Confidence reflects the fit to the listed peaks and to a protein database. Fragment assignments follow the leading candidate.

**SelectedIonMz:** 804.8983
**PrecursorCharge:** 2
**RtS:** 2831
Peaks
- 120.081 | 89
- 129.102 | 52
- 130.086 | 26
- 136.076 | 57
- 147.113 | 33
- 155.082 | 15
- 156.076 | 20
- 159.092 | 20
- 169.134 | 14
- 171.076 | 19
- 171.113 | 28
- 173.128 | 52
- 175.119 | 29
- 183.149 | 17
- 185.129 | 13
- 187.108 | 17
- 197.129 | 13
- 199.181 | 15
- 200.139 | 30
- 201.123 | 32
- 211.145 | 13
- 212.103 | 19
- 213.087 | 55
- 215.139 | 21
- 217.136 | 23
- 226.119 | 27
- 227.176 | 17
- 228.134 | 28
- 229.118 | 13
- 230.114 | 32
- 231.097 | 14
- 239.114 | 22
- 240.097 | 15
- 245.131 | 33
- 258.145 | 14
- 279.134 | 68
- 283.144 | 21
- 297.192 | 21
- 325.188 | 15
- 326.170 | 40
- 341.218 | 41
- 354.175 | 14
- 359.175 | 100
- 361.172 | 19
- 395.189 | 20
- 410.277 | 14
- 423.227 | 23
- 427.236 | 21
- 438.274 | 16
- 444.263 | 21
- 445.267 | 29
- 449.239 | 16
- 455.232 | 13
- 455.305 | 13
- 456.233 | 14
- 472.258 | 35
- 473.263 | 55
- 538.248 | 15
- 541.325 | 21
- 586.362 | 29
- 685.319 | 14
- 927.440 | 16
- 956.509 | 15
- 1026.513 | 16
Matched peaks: y1 +K at 147.11, y3 +FE at 423.23, y4 +D at 538.25, y5 +F at 685.32, y7 +EL at 927.44, y8 +V at 1026.51, b2 +TQ at 230.11, b4 +PQ at 455.23, y1-H2O at 129.10, y1-NH3 at 130.09, y2-H2O at 258.15, b2-H2O at 212.10, b2-NH3 at 213.09, internal-QPQ at 354.18, Imm-F at 120.08
Matches: {"TQPQQVELFDFEK": "possible", "TPQQQVELFDFEK": "unlikely"}

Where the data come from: The sample originates from Mus musculus. Conditions of this sample: material: kidney mitochondrial membranes; genotype: Ndufs4 knockout (-/-); health: Leigh syndrome model; time: age 4-5 weeks. Digestion of the proteins employed trypsin. Recorded with HCD fragmentation (instrument: Q Exactive HF).